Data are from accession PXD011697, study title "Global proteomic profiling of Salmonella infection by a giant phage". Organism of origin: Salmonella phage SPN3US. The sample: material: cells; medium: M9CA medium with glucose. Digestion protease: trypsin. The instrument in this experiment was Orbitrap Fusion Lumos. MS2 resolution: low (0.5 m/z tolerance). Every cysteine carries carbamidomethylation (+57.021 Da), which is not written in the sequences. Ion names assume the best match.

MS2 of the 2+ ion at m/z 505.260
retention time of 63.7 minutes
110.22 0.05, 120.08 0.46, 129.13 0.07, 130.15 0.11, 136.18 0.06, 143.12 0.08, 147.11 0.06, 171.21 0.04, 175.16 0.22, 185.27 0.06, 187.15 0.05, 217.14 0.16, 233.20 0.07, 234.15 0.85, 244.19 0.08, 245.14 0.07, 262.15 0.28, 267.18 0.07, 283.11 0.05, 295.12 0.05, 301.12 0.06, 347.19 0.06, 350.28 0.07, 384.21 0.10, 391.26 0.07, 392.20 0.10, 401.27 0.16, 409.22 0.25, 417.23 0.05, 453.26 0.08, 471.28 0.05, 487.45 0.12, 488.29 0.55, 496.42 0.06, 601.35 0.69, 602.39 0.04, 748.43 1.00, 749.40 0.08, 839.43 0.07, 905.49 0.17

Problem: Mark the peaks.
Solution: 175.16 -> y1; 401.27 -> y3; 488.29 -> y4; 601.35 -> y5; 301.12 -> y5^2; 748.43 -> y6; 262.15 -> b2; 409.22 -> b3; 384.21 -> y3-NH3; 471.28 -> y4-NH3; 244.19 -> b2-H2O; 391.26 -> b3-H2O; 392.20 -> b3-NH3; 234.15 -> a2; 496.42 -> precursor-H2O^2; 120.08 -> imm. F; 602.39 -> y5+i; 749.40 -> y6+i

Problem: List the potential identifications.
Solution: NFFLSPER
Confidence: 99%